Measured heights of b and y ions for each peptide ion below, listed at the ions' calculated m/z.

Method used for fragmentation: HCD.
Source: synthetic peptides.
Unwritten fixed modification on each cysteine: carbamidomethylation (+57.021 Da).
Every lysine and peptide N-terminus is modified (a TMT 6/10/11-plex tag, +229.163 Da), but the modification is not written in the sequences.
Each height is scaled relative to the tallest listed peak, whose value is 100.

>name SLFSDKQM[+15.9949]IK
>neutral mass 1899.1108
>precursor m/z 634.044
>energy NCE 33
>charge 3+
      No.       m/z       int Annotation
        1   317.202      16.7        b1
        2   376.276      41.7        y1
        3   430.286       8.3        b2
        4   489.360      16.7        y2
        5   561.359     100.0     y5^2+
        6   568.839      16.7     b6^2+
        7   577.355      16.7        b3
        8   618.873      25.0     y6^2+
        9   632.869      25.0     b7^2+
       10   636.395       8.3        y3
       11   662.389      16.7     y7^2+
       12   706.386      16.7     b8^2+
       13   735.923       8.3     y8^2+
       14   762.928      16.7     b9^2+
       15   779.414      91.7        b5
       16   792.465       8.3     y9^2+

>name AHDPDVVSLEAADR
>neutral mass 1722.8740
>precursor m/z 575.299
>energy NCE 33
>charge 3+
      No.       m/z       int Annotation
        1   175.119       8.0        y1
        2   219.637       3.0     b2^2+
        3   277.150      10.0     b3^2+
        4   301.207       2.0        b1
        5   325.677       3.0     b4^2+
        6   361.183       3.0        y3
        7   383.190     100.0     b5^2+
        8   432.220      13.0        y4
        9   432.724      34.0     b6^2+
       10   438.266       5.0        b2
       11   482.258       5.0     b7^2+
       12   525.775       3.0     b8^2+
       13   553.293      21.0        b3
       14   561.263      14.0        y5
       15   674.347       8.0        y6
       16   761.379      31.0        y7
       17   765.373       9.0        b5
       18   860.447      12.0        y8
       19   864.441       4.0        b6
       20   959.516       2.0        y9

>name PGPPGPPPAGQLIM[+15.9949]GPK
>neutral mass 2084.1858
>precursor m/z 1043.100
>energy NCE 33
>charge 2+
      No.       m/z       int Annotation
        1   376.276      17.7        y1
        2   384.244     100.0        b2
        3   473.328      64.7        y2
        4   481.297      29.4        b3
        5   530.350     100.0        y3
        6   635.371     100.0        b5
        7   677.385      41.2        y4
        8   725.918      11.8    y12^2+
        9   732.424      17.7        b6
       10   790.469      11.8        y5
       11   851.482      47.1    y15^2+
       12   903.553       5.9        y6
       13   997.567      23.5        b9
       14  1054.588       5.9       b10
       15  1182.647      17.7       b11
       16  1295.731      17.7       b12
       17  1353.776       5.9       y11
       18  1408.815      23.5       b13
       19  1450.829      11.8       y12

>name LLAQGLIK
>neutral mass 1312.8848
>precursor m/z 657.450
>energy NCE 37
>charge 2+
      No.       m/z       int Annotation
        1   343.254     100.0        b1
        2   376.276      81.0        y1
        3   456.338      76.0        b2
        4   489.360      42.0        y2
        5   527.375      50.0        b3
        6   602.444      15.0        y3
        7   655.434      40.0        b4
        8   659.465      63.0        y4
        9   712.456      34.0        b5
       10   787.524      39.0        y5
       11   825.540      49.0        b6
       12   858.561      67.0        y6
       13   938.624      30.0        b7
       14   971.645      62.0        y7

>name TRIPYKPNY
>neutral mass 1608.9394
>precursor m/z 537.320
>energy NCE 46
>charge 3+
      No.       m/z       int Annotation
        1   182.081      37.1        y1
        2   244.163     100.0     b2^2+
        3   296.124      54.3        y2
        4   300.705       5.7     b3^2+
        5   331.218      40.0        b1
        6   349.232      14.3     b4^2+
        7   393.177      42.8        y3
        8   430.763      17.1     b5^2+
        9   487.319      65.7        b2
       10   600.403      17.1        b3
       11   609.392       5.7     b6^2+
       12   697.456       8.6        b4
       13   750.435      34.3        y4
       14   860.519      85.7        b5
       15   913.498       8.6        y5
       16  1010.551      20.0        y6

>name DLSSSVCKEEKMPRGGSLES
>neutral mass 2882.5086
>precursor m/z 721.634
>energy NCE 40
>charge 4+
      No.       m/z       int Annotation
        1   106.050      18.1        y1
        2   345.197      76.6        b1
        3   458.281      21.3        b2
        4   545.313      17.0        b3
        5   632.345      12.8        b4
        6   645.856       6.4    y10^2+
        7   651.031      12.8    b11^3+
        8   668.371       6.4     b8^2+
        9   689.364      10.6    y14^3+
       10   694.711      10.6    b12^3+
       11   710.377       8.5    y11^2+
       12   719.377      27.7        b5
       13   722.387     100.0    y15^3+
       14   732.892       8.5     b9^2+
       15   751.397       4.3    y16^3+
       16   780.408       4.3    y17^3+
       17   797.413       9.6    b10^2+
       18   802.405      14.9        y8
       19   809.419       7.4    y18^3+
       20   818.446       7.4        b6
       21   847.114       5.3    y19^3+
       22   933.446       7.4        y9
       23  1126.593       5.3    y16^2+

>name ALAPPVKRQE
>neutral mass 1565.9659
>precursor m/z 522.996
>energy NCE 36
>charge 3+
      No.       m/z       int Annotation
        1   148.060       2.0        y1
        2   276.119       3.0        y2
        3   301.207      23.0        b1
        4   395.243       1.0     y4^2+
        5   414.291      26.0        b2
        6   432.220       3.0        y3
        7   485.328     100.0        b3
        8   493.303       3.0     y6^2+
        9   541.830      42.0     y7^2+
       10   568.384      15.0     b7^2+
       11   577.348      15.0     y8^2+
       12   582.381       3.0        b4
       13   633.890      13.0     y9^2+
       14   646.434       2.0     b8^2+
       15   789.478       1.0        y4
       16   985.599       3.0        y6
       17  1082.652       7.0        y7

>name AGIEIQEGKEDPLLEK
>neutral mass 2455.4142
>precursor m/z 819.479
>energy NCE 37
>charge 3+
      No.       m/z       int Annotation
        1   301.207      12.0        b1
        2   358.229      10.0        b2
        3   376.276      24.0        y1
        4   471.313      12.0        b3
        5   505.318      15.0        y2
        6   600.355      23.0        b4
        7   618.402      13.0        y3
        8   692.914       7.0     b9^2+
        9   713.440      10.0        b5
       10   715.437       2.0     y8^2+
       11   731.486       4.0        y4
       12   743.948      12.0     y9^2+
       13   757.435      10.0    b10^2+
       14   808.469       4.0    y10^2+
       15   814.948     100.0    b11^2+
       16   828.539      76.0        y5
       17   841.498       8.0        b6
       18   863.475       3.0    b12^2+
       19   872.498       4.0    y11^2+
       20   920.017       6.0    b13^2+
       21   929.040       5.0    y12^2+
       22   943.566       5.0        y6
       23   970.541       7.0        b7
       24   976.559       3.0    b14^2+
       25   993.562       4.0    y13^2+
       26  1027.562       2.0        b8
       27  1041.080       4.0    b15^2+
       28  1050.104       2.0    y14^2+
       29  1072.609       4.0        y7
       30  1078.614       4.0    y15^2+
       31  1628.890       3.0       b11